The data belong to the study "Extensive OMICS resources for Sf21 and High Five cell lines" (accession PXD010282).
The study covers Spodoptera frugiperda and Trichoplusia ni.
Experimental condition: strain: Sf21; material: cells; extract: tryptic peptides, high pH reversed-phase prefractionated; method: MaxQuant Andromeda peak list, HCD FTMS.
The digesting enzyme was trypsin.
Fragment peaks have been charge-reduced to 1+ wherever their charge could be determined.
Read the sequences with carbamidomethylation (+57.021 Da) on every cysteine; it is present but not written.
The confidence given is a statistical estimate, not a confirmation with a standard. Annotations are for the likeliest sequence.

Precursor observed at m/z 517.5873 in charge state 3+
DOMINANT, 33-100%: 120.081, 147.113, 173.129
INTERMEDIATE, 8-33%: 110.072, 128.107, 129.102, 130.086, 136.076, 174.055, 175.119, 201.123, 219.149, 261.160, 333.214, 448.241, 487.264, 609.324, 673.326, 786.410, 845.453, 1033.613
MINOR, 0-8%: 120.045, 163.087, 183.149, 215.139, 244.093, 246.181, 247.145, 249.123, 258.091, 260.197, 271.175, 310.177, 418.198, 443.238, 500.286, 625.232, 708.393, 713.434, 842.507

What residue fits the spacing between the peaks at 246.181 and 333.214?
Gap: 87.033 | Match: serine (S) | Residue mass: 87.032

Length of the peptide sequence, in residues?
13 residues.

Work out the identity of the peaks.
147.11 y_1
246.18 y_2
333.21 y_3
448.24 y_4
708.39 y_6
845.45 y_7
201.12 b_2
129.10 y_1-H2O
130.09 y_1-NH3
173.13 a_2
244.09 int(EN)
261.16 int(FL)
110.07 imm(H)
120.08 imm(F)

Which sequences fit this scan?
SIENFDHFLN[+0.9840]SVK
Reliability: high, 99%
Alternative assignments: none

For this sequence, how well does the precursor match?
The calculated m/z comes out at 517.5877, for an error of -0.8 ppm.